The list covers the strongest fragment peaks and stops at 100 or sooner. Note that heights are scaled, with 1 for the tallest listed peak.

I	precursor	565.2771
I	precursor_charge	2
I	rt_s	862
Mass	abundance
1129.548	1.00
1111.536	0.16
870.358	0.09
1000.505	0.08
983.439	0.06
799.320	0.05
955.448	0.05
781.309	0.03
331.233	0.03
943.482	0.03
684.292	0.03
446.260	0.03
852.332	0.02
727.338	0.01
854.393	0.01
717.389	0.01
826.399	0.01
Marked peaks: 331.233 y3 | 446.260 y4 | 684.292 b6 | 717.389 y6 | 781.309 b7-H2O | 799.320 b7 | 870.358 b8 | 943.482 y8 | 955.448 a9 | 983.439 b9 | 1000.505 y9 | 1129.548 precursor
Peptide candidates:
1) EGPERDDALK (near certain)
Elemental formula: C46H76N14O19
Theoretical neutral mass: 1128.5411 Da
Error: -1.3 ppm
Explained intensity: 87%
Cleavages seen: 7 of 9
Source protein: histidine kinase (CCNA_01352, A0A0H3C728)
Location: 117-126
Stretches of unproven order: P3-E4, R5-D6

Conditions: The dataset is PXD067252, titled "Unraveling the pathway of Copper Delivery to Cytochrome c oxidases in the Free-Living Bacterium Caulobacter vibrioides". The sample was obtained from Caulobacter vibrioides NA1000. Conditions of this sample: strain: NA1000; material: whole cells. The digest was prepared with trypsin. The instrument in this experiment was timsTOF Pro.